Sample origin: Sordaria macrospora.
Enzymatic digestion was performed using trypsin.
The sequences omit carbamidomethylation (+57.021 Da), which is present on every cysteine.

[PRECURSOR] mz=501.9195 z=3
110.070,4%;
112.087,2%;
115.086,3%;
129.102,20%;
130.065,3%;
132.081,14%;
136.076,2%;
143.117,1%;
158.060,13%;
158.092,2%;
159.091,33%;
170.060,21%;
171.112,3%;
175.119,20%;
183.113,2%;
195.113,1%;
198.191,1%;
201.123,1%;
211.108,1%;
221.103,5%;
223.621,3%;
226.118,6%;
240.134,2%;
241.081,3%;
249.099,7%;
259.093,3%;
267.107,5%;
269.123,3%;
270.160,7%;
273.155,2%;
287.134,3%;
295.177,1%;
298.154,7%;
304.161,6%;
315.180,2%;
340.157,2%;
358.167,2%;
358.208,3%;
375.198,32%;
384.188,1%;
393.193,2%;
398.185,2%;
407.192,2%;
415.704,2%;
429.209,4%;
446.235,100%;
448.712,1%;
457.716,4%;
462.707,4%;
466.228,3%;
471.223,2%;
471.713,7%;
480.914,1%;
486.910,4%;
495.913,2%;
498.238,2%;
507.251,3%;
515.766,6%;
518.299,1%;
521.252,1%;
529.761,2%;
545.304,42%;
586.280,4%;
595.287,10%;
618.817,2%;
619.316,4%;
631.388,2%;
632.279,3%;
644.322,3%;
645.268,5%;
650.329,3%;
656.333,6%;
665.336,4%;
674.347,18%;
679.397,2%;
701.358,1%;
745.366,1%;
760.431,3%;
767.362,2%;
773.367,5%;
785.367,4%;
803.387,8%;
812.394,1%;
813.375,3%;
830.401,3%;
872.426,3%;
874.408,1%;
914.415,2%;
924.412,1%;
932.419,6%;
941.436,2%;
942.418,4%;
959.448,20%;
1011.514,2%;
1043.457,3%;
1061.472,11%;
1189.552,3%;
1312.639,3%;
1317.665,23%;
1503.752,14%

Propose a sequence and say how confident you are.
WKKEEEEVAAER
Confidence in the match: very high

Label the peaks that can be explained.
112.087 immonium R-17, 143.117 int. VA-28, 158.092 b2^2, 159.091 immonium W, 171.112 int. VA, 175.119 y1, 223.621 y4^2, 241.081 int. EE-18, 259.093 int. EE, 273.155 y5^2, 287.134 y2-17, 298.154 b2-17, 304.161 y2, 315.180 b2, 358.167 y3-17, 375.198 y3, 393.193 y7-18^2, 407.192 b6-17^2, 415.704 b6^2, 429.209 y4-17, 446.235 y4, 457.716 y8-18^2, 471.223 b7-18^2, 471.713 b7-17^2, 495.913 prec-18^3, 521.252 b8-17^2, 529.761 b8^2, 545.304 y5, 586.280 y10-18^2, 595.287 y10^2, 650.329 y11-18^2, 656.333 y6-18, 674.347 y6, 701.358 b5, 803.387 y7, 812.394 b6-18, 813.375 b6-17, 830.401 b6, 914.415 y8-18, 941.436 b7-18, 942.418 b7-17, 959.448 b7, 1043.457 y9-18, 1061.472 y9, 1317.665 y11